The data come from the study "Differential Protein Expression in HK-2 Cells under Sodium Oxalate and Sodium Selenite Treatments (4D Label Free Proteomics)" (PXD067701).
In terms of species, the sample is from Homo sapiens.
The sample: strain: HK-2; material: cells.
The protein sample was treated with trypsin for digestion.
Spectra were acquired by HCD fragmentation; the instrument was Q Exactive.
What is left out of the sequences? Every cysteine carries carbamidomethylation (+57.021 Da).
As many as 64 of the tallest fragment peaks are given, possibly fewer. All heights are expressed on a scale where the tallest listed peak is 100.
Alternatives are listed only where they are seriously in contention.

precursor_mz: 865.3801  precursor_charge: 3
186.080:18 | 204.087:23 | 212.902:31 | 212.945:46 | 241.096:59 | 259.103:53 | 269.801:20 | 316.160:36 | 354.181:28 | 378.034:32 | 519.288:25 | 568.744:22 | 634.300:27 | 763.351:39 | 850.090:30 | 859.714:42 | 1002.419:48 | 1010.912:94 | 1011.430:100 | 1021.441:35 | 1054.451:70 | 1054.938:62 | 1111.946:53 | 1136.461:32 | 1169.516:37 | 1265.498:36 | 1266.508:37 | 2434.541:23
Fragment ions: 634.300 -> y(5) | 763.351 -> y(6) +E | 1021.441 -> y(8) +EE | 1136.461 -> y(9) +D | 568.744 -> y(9)²⁺ | 1265.498 -> y(10) +E | 1010.912 -> y(17)²⁺ | 1054.451 -> y(18)²⁺ +S | 1111.946 -> y(19)²⁺ +D | 259.103 -> b(3) +NGS | 1002.419 -> y(17)-NH3²⁺ | 241.096 -> b(3)-H2O | 354.181 -> b(4)-H2O | 1266.508 -> y(10) 13C
Suggested sequence: NGSLDSPGKQDTEEDEEEDEKDK
Confidence: 90%
Could also be: none close
Monoisotopic mass: 2593.0787 Da | Mass error: +15.3 ppm | Matched intensity: 55% | Bond coverage: 9 of 22 | From protein: Nuclear migration protein nudC (NUDC, Q9Y266) | Measured neutral mass: 2593.118 Da | Order taken from the database: N1-S3, P7-E13, D19-K23